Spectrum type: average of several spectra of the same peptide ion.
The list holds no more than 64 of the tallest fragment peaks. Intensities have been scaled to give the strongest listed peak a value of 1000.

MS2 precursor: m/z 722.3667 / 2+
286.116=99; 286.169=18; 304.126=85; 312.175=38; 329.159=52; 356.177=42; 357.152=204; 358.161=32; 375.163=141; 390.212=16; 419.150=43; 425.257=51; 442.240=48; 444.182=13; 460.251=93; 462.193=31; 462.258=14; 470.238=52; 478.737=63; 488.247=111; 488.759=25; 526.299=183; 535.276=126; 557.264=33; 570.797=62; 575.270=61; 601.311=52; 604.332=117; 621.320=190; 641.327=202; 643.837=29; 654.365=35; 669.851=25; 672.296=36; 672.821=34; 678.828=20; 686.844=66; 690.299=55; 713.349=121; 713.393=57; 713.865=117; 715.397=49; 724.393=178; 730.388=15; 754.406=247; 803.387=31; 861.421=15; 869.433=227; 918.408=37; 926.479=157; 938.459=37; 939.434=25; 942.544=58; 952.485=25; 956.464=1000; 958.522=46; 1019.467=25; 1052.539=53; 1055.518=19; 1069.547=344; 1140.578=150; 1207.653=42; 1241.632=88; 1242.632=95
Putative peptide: AMTAISDLDTIHR
Chance of being right: 99%
Modifications: none; Molecular formula: C60H102N18O21S; Matched intensity: 77%; Bonds covered: 11 of 12; Stretches of unproven order: H12-R13
Annotation: y2 at 312.175 | y3 at 425.257 | y4 at 526.299 | y5 at 641.327 | y6 at 754.406 | y7 at 869.433 | y8 at 956.464 | y8 2+ at 478.737 | y9 at 1069.547 | y9 2+ at 535.276 | y10 at 1140.578 | y10 2+ at 570.797 | y11 at 1241.632 | y11 2+ at 621.320 | y12 2+ at 686.844 | b3 at 304.126 | b4 at 375.163 | b5 at 488.247 | b6 at 575.270 | b7 at 690.299 | b8 at 803.387 | b9 at 918.408 | b10 at 1019.467 | y8-H2O at 938.459 | y8-NH3 at 939.434 | y9-NH3 at 1052.539 | b3-H2O at 286.116 | b4-H2O at 357.152 | b5-H2O at 470.238 | b6-H2O at 557.264 | b7-H2O at 672.296 | a5 at 460.251 | prec-H2O 2+ at 713.349 | int(TAI) at 286.169 | b4-H2O 13C at 358.161 | y11 13C at 1242.632

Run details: Organism of origin: Zea mays. Precursor fragmentation: CID.